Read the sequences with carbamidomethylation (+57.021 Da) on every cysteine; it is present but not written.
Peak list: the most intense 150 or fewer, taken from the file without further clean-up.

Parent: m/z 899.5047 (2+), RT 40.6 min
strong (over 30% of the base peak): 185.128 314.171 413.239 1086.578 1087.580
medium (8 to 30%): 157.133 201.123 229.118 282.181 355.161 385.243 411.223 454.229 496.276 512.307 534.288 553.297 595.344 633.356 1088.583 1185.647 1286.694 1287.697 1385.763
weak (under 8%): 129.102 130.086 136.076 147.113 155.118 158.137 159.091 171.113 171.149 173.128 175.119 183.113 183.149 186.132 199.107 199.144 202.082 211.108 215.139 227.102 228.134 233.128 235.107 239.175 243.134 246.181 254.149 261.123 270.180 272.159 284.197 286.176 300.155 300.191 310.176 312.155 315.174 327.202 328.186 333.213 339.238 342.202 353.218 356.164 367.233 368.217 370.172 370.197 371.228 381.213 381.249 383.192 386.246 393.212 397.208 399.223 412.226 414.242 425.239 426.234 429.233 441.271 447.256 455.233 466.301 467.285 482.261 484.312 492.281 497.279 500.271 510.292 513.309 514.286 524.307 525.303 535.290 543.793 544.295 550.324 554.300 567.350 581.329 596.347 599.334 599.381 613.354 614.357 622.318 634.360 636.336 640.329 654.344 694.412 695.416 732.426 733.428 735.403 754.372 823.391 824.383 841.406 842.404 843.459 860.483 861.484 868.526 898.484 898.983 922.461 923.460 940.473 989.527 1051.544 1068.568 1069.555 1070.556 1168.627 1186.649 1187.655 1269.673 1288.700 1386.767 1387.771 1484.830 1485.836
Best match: AIEVVTVPEQVVSNSVK (prob. 99%)
Theoretical neutral mass: 1796.9884 Da
Intensity explained: 81%
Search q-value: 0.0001
Protein's organism: Roseburia intestinalis
Measured neutral mass: 1796.995 Da
Order not shown by the fragments: A1-I2
Fragment matches: y1-H2O 129.102, y1-NH3 130.086, y1 147.113, a2 157.133, a2+i 158.137, int(VV-CO) 171.149, int(VT-CO) 173.128, int(VT-H2O) 183.113, b2 185.128, b2+i 186.132, int(PE-CO) 199.107, int(VV) 199.144, int(VT) 201.123, int(SN) 202.082, int(EV-H2O) 211.108, int(IE-CO) 215.139, int(PE) 227.102, int(QV) 228.134, int(EV) 229.118, int(IE) 243.134, y2 246.181, int(VVT-H2O) 282.181, a3 286.176, int(VVT) 300.191, int(EVV-H2O) 310.176, b3 314.171, b3+i 315.174, int(QVV) 327.202, int(EVV) 328.186, y3 333.213, int(IEV) 342.202, int(PEQ) 355.161, int(PEQ)+i 356.164, a4 385.243, a4+i 386.246, b4 413.239, b4+i 414.242, int(EVVT) 429.233, int(IEVV) 441.271, y4 447.256, int(VPEQ) 454.229, int(VPEQ)+i 455.233, a5 484.312, b5 512.307, b5+i 513.309, y5 534.288, y5+i 535.290, y10(2+) 543.793, y10(2+)+i 544.295, int(PEQVV) 553.297, int(PEQVV)+i 554.300, b6-H2O 595.344, b6-H2O+i 596.347, b6 613.354, b6+i 614.357, y6 633.356, y6+i 634.360, int(PEQVVS) 640.329, b7-H2O 694.412, b7-H2O+i 695.416, y7 732.426, y7+i 733.428, y8-NH3 843.459, y8 860.483, y8+i 861.484, y9 989.527, y10-H2O 1068.568, y10-NH3 1069.555, y10-NH3+i 1070.556, y10 1086.578, y10+i 1087.580, y10+2i 1088.583, y11-NH3 1168.627, y11 1185.647, y11+i 1186.649, y11+2i 1187.655, y12-NH3 1269.673, y12 1286.694, y12+i 1287.697, y12+2i 1288.700, y13 1385.763, y13+i 1386.767, y13+2i 1387.771, y14 1484.830, y14+i 1485.836

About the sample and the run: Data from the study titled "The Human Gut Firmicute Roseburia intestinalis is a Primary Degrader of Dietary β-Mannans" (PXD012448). Taxonomy: Roseburia intestinalis L1-82. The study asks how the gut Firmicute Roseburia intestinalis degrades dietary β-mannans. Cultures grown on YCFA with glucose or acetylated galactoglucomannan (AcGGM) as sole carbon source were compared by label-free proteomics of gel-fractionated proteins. Conditions of this sample: strain: L1-82; genome: PRJNA30005; medium: YCFA with 0.5% glucose; time: mid-exponential phase. Protease used: trypsin. Data were collected with HCD fragmentation on Q Exactive.